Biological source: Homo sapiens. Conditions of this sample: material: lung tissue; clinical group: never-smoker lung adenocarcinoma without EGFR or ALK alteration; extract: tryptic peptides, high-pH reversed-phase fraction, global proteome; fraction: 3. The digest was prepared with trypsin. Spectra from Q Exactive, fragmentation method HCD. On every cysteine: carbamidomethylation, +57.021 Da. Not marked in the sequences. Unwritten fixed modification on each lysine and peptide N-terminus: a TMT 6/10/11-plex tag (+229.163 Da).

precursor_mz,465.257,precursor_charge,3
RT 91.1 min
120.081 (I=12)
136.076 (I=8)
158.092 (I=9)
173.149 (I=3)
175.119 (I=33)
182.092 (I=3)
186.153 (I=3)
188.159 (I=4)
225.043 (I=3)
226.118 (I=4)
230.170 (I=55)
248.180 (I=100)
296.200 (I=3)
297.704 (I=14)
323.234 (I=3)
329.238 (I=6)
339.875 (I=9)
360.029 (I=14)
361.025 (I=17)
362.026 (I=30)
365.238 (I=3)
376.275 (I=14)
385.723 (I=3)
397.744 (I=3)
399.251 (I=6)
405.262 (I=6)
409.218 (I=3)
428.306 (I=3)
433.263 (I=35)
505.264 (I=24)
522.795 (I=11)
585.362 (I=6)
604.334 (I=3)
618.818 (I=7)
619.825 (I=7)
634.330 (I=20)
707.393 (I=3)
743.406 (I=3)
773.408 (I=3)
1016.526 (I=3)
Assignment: MSGVRPQSFR (near certain)
PTMs: only the fixed ones
Theoretical neutral mass: 1392.7499 Da
Cleavages seen: 5 of 9
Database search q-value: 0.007
Protein match: Prolyl 3-hydroxylase 3 (P3H3, Q8IVL6)
Protein's organism: Homo sapiens
Neutral mass: 1392.749 Da
Stretches of unproven order: M1-G3, P6-Q7, S8-F9
Ion assignments:
120.081 (I=12) [imm F]
136.076 (I=8) [n/a]
158.092 (I=9) [y1-NH3]
173.149 (I=3) [n/a]
175.119 (I=33) [y1]
182.092 (I=3) [n/a]
186.153 (I=3) [n/a]
188.159 (I=4) [n/a]
225.043 (I=3) [n/a]
226.118 (I=4) [n/a]
230.170 (I=55) [whole tag]
248.180 (I=100) [n/a]
296.200 (I=3) [n/a]
297.704 (I=14) [n/a]
323.234 (I=3) [n/a]
329.238 (I=6) [n/a]
339.875 (I=9) [n/a]
360.029 (I=14) [n/a]
361.025 (I=17) [n/a]
362.026 (I=30) [n/a]
365.238 (I=3) [n/a]
376.275 (I=14) [n/a]
385.723 (I=3) [n/a]
397.744 (I=3) [n/a]
399.251 (I=6) [n/a]
405.262 (I=6) [n/a]
409.218 (I=3) [y3]
428.306 (I=3) [n/a]
433.263 (I=35) [n/a]
505.264 (I=24) [b3]
522.795 (I=11) [n/a]
585.362 (I=6) [n/a]
604.334 (I=3) [b4]
618.818 (I=7) [n/a]
619.825 (I=7) [n/a]
634.330 (I=20) [y5]
707.393 (I=3) [n/a]
743.406 (I=3) [b5-NH3]
773.408 (I=3) [y6-NH3]
1016.526 (I=3) [y9-NH3]